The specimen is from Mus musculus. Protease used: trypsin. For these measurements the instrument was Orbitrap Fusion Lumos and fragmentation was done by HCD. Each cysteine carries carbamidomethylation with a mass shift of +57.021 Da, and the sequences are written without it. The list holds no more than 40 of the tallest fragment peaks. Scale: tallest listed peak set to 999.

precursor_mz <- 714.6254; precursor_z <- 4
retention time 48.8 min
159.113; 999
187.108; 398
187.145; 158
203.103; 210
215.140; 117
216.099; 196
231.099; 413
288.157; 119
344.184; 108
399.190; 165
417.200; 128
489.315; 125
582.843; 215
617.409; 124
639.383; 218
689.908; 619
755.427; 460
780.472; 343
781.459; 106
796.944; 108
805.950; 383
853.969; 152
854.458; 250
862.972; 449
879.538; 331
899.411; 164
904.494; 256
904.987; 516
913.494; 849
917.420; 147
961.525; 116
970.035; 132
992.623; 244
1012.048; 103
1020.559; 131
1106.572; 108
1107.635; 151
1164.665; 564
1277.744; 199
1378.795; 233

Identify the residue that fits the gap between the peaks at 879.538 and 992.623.
The spacing of 113.085 matches leucine or isoleucine (L/I), whose residue mass is 113.084.

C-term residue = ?
Lysine [K].

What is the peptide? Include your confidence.
- SVTELNGDTITNTMTLGDIVYKRVSK (99%)

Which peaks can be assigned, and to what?
a2 at 159.113; b2 at 187.108; int TI-28 at 187.145; int TE-28 at 203.103; int TI at 215.140; int TN at 216.099; int TE at 231.099; b3 at 288.157; int TEL at 344.184; b4-18 at 399.190; b4 at 417.200; y4 at 489.315; y10^2 at 582.843; y5 at 617.409; y11^2 at 639.383; y12^2 at 689.908; y13^2 at 755.427; y6 at 780.472; y14-18^2 at 796.944; y14^2 at 805.950; y15-18^2 at 853.969; y15-17^2 at 854.458; y15^2 at 862.972; y7 at 879.538; b9-18 at 899.411; y16-18^2 at 904.494; y16-17^2 at 904.987; y16^2 at 913.494; b9 at 917.420; y17-17^2 at 961.525; y17^2 at 970.035; y8 at 992.623; y18-17^2 at 1012.048; y18^2 at 1020.559; y20^2 at 1106.572; y9 at 1107.635; y10 at 1164.665; y11 at 1277.744; y12 at 1378.795

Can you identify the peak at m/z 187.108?
You are looking at b2 at m/z 187.108, which corresponds to the first 2 residues (SV), charge 1+.

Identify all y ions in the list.
y4, y5, y6, y7, y8, y9, y10, y11, y12, y13, y14, y15, y16, y17, y18 and y20.

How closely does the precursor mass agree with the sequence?
Theory gives m/z 714.6259; the error is then -0.7 ppm.

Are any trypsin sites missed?
2; cleavage was missed after K22 and R23.